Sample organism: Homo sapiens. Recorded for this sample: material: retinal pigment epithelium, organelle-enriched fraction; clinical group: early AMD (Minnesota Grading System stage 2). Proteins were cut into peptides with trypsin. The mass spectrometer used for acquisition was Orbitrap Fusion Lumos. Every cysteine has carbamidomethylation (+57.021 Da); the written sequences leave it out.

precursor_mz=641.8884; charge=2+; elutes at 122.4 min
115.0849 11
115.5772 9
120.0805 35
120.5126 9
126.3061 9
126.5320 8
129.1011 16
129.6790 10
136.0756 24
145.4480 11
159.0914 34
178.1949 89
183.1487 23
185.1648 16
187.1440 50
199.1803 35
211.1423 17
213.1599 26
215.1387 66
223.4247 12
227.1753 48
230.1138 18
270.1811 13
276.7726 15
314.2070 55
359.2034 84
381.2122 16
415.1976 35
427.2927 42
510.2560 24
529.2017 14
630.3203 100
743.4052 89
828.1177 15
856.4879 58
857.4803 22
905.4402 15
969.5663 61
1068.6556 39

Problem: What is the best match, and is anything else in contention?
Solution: TLVLLLGVDPSR
Conf.: 99%

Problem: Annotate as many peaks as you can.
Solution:
| m/z | ion |
|---|---|
| 185.1648 | LV-CO internal |
| 187.1440 | a2 |
| 199.1803 | LL-CO internal |
| 213.1599 | LV internal |
| 215.1387 | b2 |
| 227.1753 | LL internal |
| 270.1811 | LGV internal |
| 314.2070 | b3 |
| 359.2034 | y3 |
| 427.2927 | b4 |
| 630.3203 | y6 |
| 743.4052 | y7 |
| 856.4879 | y8 |
| 969.5663 | y9 |

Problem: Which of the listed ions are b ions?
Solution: b2, b3 and b4.

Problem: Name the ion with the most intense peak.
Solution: Identity of m/z 630.3203: y6 - the last 6 residues (GVDPSR), charge 1+.

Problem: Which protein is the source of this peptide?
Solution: Serine/threonine-protein kinase mTOR (MTOR, P42345), residues 1672 to 1683.